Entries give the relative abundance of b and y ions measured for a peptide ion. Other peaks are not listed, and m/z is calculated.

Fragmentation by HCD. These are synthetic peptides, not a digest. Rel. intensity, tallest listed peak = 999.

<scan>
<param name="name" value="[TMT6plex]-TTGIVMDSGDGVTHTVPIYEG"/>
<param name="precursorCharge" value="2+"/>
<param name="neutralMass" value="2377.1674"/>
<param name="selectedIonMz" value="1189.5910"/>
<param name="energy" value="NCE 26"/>
<mass>900.95 578.28 851.42 1006.02 1152.07 947.51 1206.59 1087.55 1172.59 368.15 602.37 800.90 1431.68 915.46 701.44 1463.72 949.48 1362.68 1800.90 677.35 1016.50</mass>
<ab>999 579 509 430 260 220 200 180 110 100 100 100 100 90 80 80 70 70 60 50 50</ab>
<ion>"b16^2" "y5" "b15^2" "b18^2" "b20^2" "b7" "b10" "b19^2" "y11" "y3" "b4" "b14^2" "y14" "y8" "b5" "b13" "b17^2" "b12" "b16" "y6" "y9"</ion>
</scan>

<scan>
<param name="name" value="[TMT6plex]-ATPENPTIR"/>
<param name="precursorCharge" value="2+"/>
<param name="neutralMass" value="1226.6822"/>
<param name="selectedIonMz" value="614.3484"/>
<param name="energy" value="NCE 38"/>
<mass>742.39 175.12 402.26 826.44 600.35 301.21 628.35 927.49 940.49 288.20 464.25 729.39</mass>
<ab>999 889 849 779 749 709 609 350 280 120 40 40</ab>
<ion>"b5" "y1" "b2" "y7" "y5" "b1" "b4" "y8" "b7" "y2" "y8^2" "y6"</ion>
</scan>

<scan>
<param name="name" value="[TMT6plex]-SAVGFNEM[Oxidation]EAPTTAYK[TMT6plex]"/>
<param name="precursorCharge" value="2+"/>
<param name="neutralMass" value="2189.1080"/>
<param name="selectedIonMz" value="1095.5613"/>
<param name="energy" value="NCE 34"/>
<mass>388.24 487.31 376.28 909.52 539.34 544.33 317.20 610.38 691.40 980.56 934.48 711.42 805.44 1109.60 1281.60 1210.56 812.47 1081.52 1256.64 1499.72 1385.68</mass>
<ab>999 959 909 909 599 490 470 390 340 310 270 240 240 100 90 80 40 40 20 20 10</ab>
<ion>"b2" "b3" "y1" "y6" "y2" "b4" "b1" "y3" "b5" "y7" "b7" "y4" "b6" "y8" "b10" "b9" "y5" "b8" "y9" "y11" "y10"</ion>
</scan>

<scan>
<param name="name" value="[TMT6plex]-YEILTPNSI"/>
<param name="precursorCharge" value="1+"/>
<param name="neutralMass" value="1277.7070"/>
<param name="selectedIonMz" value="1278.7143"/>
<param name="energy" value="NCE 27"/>
<mass>849.49 748.44 635.36 522.28 430.23 1147.62 1060.59 393.23 531.28</mass>
<ab>999 420 240 120 60 60 40 30 30</ab>
<ion>"b5" "b4" "b3" "b2" "y4" "b8" "b7" "b1" "y5"</ion>
</scan>

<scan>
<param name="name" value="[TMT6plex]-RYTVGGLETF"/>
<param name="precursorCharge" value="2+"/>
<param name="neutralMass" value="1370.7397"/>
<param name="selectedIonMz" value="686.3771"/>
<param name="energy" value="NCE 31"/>
<mass>553.31 603.84 1105.62 267.13 166.09 488.79 976.58 863.49 432.25 806.47 386.27 749.45 1206.67 403.74 650.38 549.33</mass>
<ab>999 410 350 230 170 160 160 130 90 40 30 30 30 20 20 10</ab>
<ion>"b8^2" "b9^2" "b8" "y2" "y1" "b7^2" "b7" "b6" "b6^2" "b5" "b1" "b4" "b9" "b5^2" "b3" "b2"</ion>
</scan>

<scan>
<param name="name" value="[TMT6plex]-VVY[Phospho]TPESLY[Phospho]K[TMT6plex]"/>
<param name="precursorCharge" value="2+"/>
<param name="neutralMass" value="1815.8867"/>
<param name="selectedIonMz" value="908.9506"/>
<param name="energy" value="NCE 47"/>
<mass>329.24 428.31 376.28 671.34 619.31 772.38 819.42 732.39 1045.52 998.48</mass>
<ab>999 549 380 240 120 70 70 50 40 20</ab>
<ion>"b1" "b2" "y1" "b3" "y2" "b4" "y4" "y3" "y6" "b6"</ion>
</scan>

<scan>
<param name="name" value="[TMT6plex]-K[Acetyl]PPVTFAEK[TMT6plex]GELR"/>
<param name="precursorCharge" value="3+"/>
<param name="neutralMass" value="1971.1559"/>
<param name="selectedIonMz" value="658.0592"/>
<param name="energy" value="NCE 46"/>
<mass>400.28 288.20 175.12 738.42 200.64 416.27 474.27 497.33 831.52 1279.72 640.36 1178.67 786.95 1031.60 794.50 1378.79 1475.84 589.84 693.45</mass>
<ab>999 390 380 150 120 70 70 70 70 70 60 60 40 40 30 30 30 20 20</ab>
<ion>"b1" "y2" "y1" "y11^2" "b1^2" "y5^2" "y4" "b2" "y5" "y9" "y9^2" "y8" "y12^2" "y7" "b5" "y10" "y11" "y8^2" "b4"</ion>
</scan>

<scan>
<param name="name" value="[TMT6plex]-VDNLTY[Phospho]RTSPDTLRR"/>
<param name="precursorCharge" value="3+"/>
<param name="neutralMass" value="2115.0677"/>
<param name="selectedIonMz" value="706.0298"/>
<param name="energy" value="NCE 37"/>
<mass>175.12 786.37 444.27 545.35 971.49 329.24 558.31 586.29 273.18 836.91 772.44 379.22 422.74 473.26 636.81 757.43 893.43 894.43 331.22 660.38 779.89 844.46 945.51 723.35 1015.47</mass>
<ab>999 360 300 230 110 90 90 90 80 70 60 40 30 30 30 30 30 30 20 20 20 20 20 10 10</ab>
<ion>"y1" "b11^2" "b2" "y4" "b14^2" "b1" "b3" "b7^2" "y4^2" "y13^2" "b5" "y6^2" "y7^2" "y8^2" "b8^2" "y6" "b13^2" "y14^2" "y2" "y5" "y12^2" "y7" "y8" "y11^2" "b6"</ion>
</scan>

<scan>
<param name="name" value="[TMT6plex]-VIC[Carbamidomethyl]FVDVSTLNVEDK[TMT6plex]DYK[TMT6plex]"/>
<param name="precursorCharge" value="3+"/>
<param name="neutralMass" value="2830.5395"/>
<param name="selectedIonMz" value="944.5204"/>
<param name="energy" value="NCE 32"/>
<mass>506.32 539.34 329.24 963.52 935.02 1147.11 442.32 1252.16 992.54 376.28 602.35 848.49 1195.62 563.83 749.42 885.49 1062.59 734.91 1042.07 1255.69 1115.60 628.35 654.37 677.88 791.45 841.97 1011.62 1126.65 1149.62 1468.80 1089.60 1250.67 1354.76 1820.93 1228.64 1581.89 1769.97</mass>
<ab>999 758 655 586 482 482 448 310 276 241 241 241 241 207 207 207 207 172 172 172 138 103 103 103 103 103 103 103 103 103 69 69 69 69 34 34 34</ab>
<ion>"y4^2" "y2" "b1" "b6" "y12^2" "b16^2" "b2" "y17^2" "y13^2" "y1" "b3" "b5" "y16^2" "y5^2" "b4" "y11^2" "b7" "y8^2" "y14^2" "y6" "y15^2" "y6^2" "y3" "y7^2" "y9^2" "y10^2" "y4" "y5" "b8" "y8" "b15^2" "b9" "y7" "b14" "b17^2" "y9" "y11"</ion>
</scan>

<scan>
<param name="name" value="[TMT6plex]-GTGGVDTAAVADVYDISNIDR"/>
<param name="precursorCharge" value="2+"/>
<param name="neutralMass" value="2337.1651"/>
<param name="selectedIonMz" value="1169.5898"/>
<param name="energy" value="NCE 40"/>
<mass>717.39 175.12 716.38 1094.55 959.50 888.46 1244.63 502.28 1622.80 817.43 287.19 1058.57 601.35 388.24 445.26 604.30 1209.57 1450.72 1280.61 1621.79 290.15 832.42 1379.68 1521.75 995.48 1129.61 403.23 517.27 1343.70 1737.83 1506.76 1950.94</mass>
<ab>999 759 669 509 460 300 280 270 250 240 190 190 170 150 130 110 100 100 90 80 70 70 70 70 60 60 40 40 40 40 30 30</ab>
<ion>"y6" "y1" "b6" "y9" "b9" "b8" "b12" "b4" "y15" "b7" "b1" "b10" "b5" "b2" "b3" "y5" "y10" "y13" "y11" "b15" "y2" "y7" "y12" "y14" "y8" "b11" "y3" "y4" "b13" "y16" "b14" "y19"</ion>
</scan>

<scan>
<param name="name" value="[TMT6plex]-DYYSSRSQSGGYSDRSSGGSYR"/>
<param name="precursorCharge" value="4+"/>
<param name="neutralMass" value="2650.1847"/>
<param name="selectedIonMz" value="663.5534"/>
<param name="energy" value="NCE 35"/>
<mass>435.21 175.12 709.33 713.32 718.31 769.67 826.36 345.20 539.26 626.29 646.96 674.80 772.01 825.86 891.89</mass>
<ab>999 599 400 400 400 400 400 200 200 200 200 200 200 200 200</ab>
<ion>"y8^2" "y1" "b11^2" "y7" "y14^2" "y21^3" "b21^3" "b1" "y5" "y6" "b15^3" "y13^2" "b20^3" "y16^2" "b14^2"</ion>
</scan>

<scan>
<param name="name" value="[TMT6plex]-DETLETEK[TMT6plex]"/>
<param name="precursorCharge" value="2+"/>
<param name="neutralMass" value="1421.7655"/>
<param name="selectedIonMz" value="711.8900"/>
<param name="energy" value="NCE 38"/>
<mass>376.28 345.20 817.41 606.37 474.24 575.29 735.41 688.37 505.32 949.54 848.49 918.46 1047.50 1078.58</mass>
<ab>999 979 819 789 779 719 539 529 370 330 310 280 280 280</ab>
<ion>"y1" "b1" "b5" "y3" "b2" "b3" "y4" "b4" "y2" "y6" "y5" "b6" "b7" "y7"</ion>
</scan>

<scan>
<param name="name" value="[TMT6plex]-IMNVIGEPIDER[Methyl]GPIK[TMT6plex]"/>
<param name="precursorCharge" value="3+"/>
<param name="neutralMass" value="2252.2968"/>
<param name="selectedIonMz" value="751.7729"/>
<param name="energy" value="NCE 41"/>
<mass>471.80 588.34 343.25 643.43 687.41 376.28 474.29 634.38 986.55 586.41 407.28 800.49 857.51 942.59 783.96 1453.82 727.41 1267.76 489.36 956.03 1566.91 529.31 833.49 890.51 1311.72 293.71 813.55 1083.61 805.94 1440.76 1665.97</mass>
<ab>999 549 460 440 410 320 240 220 210 180 170 150 140 100 80 80 70 70 50 50 40 30 30 30 30 20 20 20 10 10 10</ab>
<ion>"y6^2" "b3" "b1" "y4" "b4" "y1" "b2" "y9^2" "b7" "y3" "y5^2" "b5" "b6" "y6" "y12^2" "y11" "y11^2" "y9" "y2" "y15^2" "y12" "y7^2" "y13^2" "y14^2" "b10" "y3^2" "y5" "b8" "b12^2" "b11" "y13"</ion>
</scan>